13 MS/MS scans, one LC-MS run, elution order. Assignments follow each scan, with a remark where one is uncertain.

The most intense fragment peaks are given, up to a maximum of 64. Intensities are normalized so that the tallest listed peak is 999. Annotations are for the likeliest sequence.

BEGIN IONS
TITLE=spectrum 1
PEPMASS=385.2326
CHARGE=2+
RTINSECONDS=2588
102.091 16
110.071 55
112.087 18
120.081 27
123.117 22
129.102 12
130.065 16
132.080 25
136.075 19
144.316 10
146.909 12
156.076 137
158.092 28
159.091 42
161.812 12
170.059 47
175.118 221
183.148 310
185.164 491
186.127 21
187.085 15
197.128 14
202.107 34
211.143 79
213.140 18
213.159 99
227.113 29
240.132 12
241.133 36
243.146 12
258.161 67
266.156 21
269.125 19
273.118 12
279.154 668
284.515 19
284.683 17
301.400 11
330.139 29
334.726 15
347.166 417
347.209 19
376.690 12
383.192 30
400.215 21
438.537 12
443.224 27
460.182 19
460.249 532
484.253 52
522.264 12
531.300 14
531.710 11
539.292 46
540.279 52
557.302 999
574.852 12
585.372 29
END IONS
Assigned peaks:
557.302 y5
279.154 y5^2
460.249 y4
185.164 a2
347.166 y3
183.148 PL-CO internal
175.118 y1
213.159 b2
211.143 PL internal
540.279 y5-NH3
539.292 y5-H2O
383.192 PLGD internal
330.139 y3-NH3
158.092 y1-NH3
443.224 y4-NH3
112.087 immonium R-NH3
197.128 VP internal
273.118 y2-NH3
Sequence: LVPLGDR
Assignment confidence: moderate

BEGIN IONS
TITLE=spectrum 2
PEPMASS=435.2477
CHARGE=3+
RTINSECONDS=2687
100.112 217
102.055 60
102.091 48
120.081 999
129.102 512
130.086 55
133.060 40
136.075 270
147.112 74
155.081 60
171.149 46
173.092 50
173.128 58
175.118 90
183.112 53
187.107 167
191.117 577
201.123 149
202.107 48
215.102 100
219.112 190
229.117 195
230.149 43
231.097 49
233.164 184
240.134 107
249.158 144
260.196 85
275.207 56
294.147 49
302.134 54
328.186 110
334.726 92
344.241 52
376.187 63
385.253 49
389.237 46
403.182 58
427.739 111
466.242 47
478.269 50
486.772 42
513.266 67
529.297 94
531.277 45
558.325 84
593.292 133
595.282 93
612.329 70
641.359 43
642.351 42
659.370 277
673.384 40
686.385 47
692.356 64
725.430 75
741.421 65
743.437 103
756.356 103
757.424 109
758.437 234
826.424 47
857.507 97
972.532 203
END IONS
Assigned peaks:
129.102 y1-H2O
201.123 b2
240.134 b3-H2O
857.507 b8
147.112 y1
376.187 y3
102.055 immonium E
173.128 a2
130.086 y1-NH3
183.112 b2-H2O
230.149 a3
Sequence: VTGEKTIKADNK
Assignment confidence: weak

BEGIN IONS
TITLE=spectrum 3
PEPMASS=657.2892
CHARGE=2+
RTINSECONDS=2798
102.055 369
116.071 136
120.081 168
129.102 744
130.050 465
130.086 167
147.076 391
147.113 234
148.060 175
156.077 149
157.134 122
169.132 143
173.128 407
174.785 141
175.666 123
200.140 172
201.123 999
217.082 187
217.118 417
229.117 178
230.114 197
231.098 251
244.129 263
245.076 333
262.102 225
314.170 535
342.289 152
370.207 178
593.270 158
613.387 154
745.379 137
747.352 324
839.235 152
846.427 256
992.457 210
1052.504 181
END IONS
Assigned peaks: no ion series assigned
Sequence: unidentified

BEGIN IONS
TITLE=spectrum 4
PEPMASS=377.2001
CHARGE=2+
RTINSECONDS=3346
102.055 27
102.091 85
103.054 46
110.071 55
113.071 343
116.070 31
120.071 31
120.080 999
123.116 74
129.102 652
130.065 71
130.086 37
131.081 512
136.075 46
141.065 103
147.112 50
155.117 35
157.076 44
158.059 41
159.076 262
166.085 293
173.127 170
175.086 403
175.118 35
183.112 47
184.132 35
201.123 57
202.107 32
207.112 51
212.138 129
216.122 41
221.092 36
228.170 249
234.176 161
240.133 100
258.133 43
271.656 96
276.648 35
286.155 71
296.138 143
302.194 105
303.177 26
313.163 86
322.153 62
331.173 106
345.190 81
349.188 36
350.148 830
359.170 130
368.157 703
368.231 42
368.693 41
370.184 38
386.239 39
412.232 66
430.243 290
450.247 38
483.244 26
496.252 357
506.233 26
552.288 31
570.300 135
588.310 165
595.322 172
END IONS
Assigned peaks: no ion series assigned
Sequence: no peptide assigned

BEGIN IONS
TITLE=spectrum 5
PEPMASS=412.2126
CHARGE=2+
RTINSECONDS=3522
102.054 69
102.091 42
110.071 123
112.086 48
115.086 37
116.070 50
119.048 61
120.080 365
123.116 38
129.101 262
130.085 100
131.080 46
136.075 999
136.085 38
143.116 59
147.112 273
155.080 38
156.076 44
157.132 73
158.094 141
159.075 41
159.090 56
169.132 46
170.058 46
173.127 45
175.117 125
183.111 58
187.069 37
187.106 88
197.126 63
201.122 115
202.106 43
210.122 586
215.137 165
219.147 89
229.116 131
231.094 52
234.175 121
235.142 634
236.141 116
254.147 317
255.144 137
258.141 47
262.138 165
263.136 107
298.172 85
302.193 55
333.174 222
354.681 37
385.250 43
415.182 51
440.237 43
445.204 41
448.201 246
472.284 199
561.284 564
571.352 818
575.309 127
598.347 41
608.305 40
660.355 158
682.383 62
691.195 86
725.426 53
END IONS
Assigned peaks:
136.075 immonium Y
235.142 a2
561.284 y5
147.112 y1
129.101 y1-H2O
448.201 y4
333.174 y3
262.138 y2
660.355 y6
263.136 b2
130.085 y1-NH3
415.182 IDAD internal
Sequence: YVIDADK
Assignment confidence: very strong
Formula: C37H58N8O13
Error: -2.0 ppm
Residues the ladder does not order: none

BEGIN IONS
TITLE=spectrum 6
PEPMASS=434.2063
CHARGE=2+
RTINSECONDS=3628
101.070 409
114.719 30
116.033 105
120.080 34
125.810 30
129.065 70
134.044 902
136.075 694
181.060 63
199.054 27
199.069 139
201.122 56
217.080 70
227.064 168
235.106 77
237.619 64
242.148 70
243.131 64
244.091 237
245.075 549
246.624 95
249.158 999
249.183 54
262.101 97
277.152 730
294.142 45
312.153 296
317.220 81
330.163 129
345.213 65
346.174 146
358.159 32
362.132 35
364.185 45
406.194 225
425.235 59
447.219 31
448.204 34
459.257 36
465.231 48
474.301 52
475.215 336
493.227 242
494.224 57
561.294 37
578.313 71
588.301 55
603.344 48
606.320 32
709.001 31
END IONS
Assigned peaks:
249.158 a2
134.044 y1
277.152 b2
136.075 immonium Y
245.075 y2-NH3
101.070 immonium Q
475.215 b4-H2O
312.153 IES-H2O internal
493.227 b4
244.091 y2-H2O
406.194 b3
199.069 ES-H2O internal
330.163 IES internal
116.033 y1-H2O
262.101 y2
217.080 ES internal
242.148 LQ internal
243.131 IE internal
201.122 SL internal
588.301 b5-H2O
465.231 a4
358.159 y3-NH3
Sequence: YIESLQD
Assignment confidence: strong
Formula: C38H58N8O15
Error: -4.7 ppm
Residues the ladder does not order: Y1-I2

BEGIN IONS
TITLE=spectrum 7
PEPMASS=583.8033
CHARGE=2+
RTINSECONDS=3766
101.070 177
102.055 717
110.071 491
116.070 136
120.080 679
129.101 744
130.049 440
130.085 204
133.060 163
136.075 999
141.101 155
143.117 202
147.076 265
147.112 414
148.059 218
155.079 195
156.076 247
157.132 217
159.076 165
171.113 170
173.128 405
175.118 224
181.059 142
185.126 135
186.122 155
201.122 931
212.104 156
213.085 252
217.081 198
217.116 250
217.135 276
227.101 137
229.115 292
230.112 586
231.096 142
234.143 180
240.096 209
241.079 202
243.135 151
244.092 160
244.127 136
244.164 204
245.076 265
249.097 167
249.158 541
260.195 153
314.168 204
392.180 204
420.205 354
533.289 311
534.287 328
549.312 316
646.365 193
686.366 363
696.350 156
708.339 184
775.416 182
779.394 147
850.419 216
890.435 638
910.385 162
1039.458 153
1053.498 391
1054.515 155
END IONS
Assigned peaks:
136.075 immonium Y
129.101 y1-H2O
102.055 immonium E
890.435 y8
249.158 a2
147.112 y1
1053.498 y9
420.205 y4
533.289 y5
217.116 y2-NH3
130.085 y1-NH3
392.180 b3
646.365 y6
775.416 y7
234.143 y2
Sequence: IYDEIIGESK
Assignment confidence: very strong
Formula: C52H83N11O19
Error: +4.6 ppm
Residues the ladder does not order: G7-E8

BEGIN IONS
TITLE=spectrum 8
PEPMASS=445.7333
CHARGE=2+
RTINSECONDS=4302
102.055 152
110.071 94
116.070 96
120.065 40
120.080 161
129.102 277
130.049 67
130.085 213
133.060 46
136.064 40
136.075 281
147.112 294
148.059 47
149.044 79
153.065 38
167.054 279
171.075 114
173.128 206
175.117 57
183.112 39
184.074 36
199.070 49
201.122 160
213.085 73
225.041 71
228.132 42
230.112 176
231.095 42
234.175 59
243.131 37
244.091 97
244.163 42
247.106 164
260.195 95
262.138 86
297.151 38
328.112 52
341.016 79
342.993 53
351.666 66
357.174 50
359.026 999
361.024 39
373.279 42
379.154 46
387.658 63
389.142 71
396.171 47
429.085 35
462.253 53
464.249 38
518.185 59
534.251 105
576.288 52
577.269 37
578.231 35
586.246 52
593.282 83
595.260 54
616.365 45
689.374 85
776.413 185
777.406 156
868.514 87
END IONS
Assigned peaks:
147.112 y1
136.075 immonium Y
129.102 y1-H2O
130.085 y1-NH3
247.106 a2
102.055 immonium E
260.195 y2
389.142 b3
518.185 b4
616.365 y5
373.279 y3
Sequence: (pyro)-QYNEIIK
Assignment confidence: strong
Formula: C41H63N9O13
Error: -2.8 ppm
Residues the ladder does not order: Q1-Y2

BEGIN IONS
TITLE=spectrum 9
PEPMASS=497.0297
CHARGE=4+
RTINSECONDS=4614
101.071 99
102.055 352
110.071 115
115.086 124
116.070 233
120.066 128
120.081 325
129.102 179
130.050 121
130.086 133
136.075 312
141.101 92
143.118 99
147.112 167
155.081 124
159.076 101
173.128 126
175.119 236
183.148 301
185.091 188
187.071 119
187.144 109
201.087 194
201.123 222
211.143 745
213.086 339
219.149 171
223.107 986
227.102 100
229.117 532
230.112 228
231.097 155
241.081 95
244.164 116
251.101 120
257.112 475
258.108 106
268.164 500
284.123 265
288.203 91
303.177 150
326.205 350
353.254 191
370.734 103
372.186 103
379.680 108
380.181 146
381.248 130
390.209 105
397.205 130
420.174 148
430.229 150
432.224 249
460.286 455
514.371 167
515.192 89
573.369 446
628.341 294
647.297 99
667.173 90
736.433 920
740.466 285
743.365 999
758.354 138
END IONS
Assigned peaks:
102.055 immonium E
120.081 immonium F
740.466 y6
175.119 y1
219.149 a2
514.371 y4
110.071 immonium H
370.734 y6^2
101.071 immonium Q
288.203 y2
Sequence: VFPAHHSLDIQPEILIR
Assignment confidence: moderate

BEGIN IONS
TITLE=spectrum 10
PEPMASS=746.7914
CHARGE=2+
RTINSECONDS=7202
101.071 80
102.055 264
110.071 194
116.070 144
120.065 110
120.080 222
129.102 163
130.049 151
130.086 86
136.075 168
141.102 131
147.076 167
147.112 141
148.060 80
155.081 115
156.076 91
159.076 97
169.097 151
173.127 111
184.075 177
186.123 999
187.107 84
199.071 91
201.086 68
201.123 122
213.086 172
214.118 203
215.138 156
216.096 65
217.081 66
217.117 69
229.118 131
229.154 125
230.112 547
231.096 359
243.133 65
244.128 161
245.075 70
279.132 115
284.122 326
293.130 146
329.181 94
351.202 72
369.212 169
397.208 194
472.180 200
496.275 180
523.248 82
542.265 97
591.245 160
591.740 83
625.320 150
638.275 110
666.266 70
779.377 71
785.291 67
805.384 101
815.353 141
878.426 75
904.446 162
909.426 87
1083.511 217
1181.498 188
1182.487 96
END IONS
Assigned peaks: no ion series assigned
Sequence: none found

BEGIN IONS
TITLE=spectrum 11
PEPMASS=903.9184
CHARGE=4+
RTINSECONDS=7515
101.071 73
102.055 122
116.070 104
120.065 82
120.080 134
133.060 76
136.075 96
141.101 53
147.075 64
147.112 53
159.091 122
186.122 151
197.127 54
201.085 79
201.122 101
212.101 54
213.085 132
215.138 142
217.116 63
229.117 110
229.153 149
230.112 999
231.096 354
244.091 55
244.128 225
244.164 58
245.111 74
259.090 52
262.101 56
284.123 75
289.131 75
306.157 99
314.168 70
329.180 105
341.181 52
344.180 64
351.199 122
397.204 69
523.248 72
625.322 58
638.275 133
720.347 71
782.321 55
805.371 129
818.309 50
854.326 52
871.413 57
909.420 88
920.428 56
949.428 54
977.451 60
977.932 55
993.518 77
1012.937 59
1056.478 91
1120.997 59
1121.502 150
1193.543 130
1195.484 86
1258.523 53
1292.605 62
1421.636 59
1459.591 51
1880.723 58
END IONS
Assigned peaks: no ion series assigned
Sequence: none found

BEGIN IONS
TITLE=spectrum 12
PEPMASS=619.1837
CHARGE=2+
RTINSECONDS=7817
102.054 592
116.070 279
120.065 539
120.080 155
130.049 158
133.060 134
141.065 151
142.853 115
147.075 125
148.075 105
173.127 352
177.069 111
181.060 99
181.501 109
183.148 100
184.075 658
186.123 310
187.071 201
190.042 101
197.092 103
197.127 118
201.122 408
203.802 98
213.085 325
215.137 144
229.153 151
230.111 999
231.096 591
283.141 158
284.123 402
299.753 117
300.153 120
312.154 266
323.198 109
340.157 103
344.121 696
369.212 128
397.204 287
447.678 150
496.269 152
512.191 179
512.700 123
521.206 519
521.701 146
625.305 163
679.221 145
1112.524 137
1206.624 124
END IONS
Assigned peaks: no ion series assigned
Sequence: no reliable match

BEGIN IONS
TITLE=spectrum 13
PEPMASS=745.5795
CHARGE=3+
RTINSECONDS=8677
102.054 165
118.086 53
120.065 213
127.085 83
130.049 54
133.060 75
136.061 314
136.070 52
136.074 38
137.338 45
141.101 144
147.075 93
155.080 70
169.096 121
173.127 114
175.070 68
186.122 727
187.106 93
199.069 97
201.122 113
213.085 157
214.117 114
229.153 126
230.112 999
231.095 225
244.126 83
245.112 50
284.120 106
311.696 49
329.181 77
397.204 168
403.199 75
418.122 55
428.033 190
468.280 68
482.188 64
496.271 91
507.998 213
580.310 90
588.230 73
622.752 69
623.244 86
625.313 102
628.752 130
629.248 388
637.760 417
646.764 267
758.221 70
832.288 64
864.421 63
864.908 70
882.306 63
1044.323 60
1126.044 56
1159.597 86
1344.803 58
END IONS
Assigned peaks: no ion series assigned
Sequence: not identified

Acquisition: The sample was taken from Blautia producta ATCC 27340 = DSM 2950. Cells were lysed by freeze-thaw in guanidine buffer. Large proteins were depleted by ACN precipitation with NaCl/TFA (acidic) or TEAB (basic). Samples were trypsin-digested for bottom-up C18 nanoLC-MS/MS (Q Exactive Plus, DDA HCD) or run intact by top-down C4 LC-FAIMS-MS/MS (Orbitrap Fusion Lumos). Recorded for this sample: strain: DSM 2950; genome: CP039126; material: cells; time: exponential phase; medium: YCFA; extract: low-molecular-weight fraction, basic depletion (ACN/TEAB). Digest: trypsin. Ion dissociation was performed by HCD.